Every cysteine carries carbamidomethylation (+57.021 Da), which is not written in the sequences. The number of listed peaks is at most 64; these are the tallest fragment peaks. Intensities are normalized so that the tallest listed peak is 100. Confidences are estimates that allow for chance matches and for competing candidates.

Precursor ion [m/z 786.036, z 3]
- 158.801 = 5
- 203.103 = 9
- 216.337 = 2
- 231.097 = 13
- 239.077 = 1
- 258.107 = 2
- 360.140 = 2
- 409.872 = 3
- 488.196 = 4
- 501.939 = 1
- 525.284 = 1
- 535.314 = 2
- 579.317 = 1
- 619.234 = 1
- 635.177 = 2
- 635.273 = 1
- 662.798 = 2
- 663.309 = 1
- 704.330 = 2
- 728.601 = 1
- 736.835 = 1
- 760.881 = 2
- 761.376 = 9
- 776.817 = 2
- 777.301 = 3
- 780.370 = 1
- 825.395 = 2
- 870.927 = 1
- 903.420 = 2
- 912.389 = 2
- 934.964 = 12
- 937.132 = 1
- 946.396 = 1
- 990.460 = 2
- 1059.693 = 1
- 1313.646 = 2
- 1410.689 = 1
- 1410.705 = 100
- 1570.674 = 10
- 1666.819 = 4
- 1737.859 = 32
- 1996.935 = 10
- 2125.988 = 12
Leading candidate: TEEQMAQQPPKGQAQASNGAER (prob. 90%)
Molecular formula: C94H154N32O37S
Intensity explained: 84%
Protein match: GRAM domain-containing protein 4 (GRAMD4, Q6IC98)
Species: Homo sapiens
Residues whose order the peaks leave open: T1-E2, P10-G12, A14-Q15, A16-R22
Annotation: y7 at 704.33 | y9 at 903.42 | y13 at 1313.65 | y14 at 1410.71 | y16 at 1666.82 | y17 at 1737.86 | y18(2+) at 934.96 | y19 at 1996.94 | y20 at 2125.99 | b2 at 231.10 | b3 at 360.14 | b4 at 488.20 | b5 at 619.23 | b8 at 946.40 | b12(2+) at 663.31 | y15-H2O(2+) at 760.88 | y15-NH3(2+) at 761.38 | y16-NH3(2+) at 825.40 | y19-NH3(2+) at 990.46 | a2 at 203.10 | precursor-NH3(3+) at 780.37 | EQ internal at 258.11

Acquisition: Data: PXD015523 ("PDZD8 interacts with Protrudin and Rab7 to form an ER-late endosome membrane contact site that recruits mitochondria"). Sample: Homo sapiens. Sample details: strain: HCT116; material: cells; treatment: DSP crosslinking; extract: immunoprecipitation, on-bead tryptic digest. The proteins underwent trypsin digestion. Data were collected on Q Exactive Plus. Charge deconvolution was applied to those fragments whose charge was readable.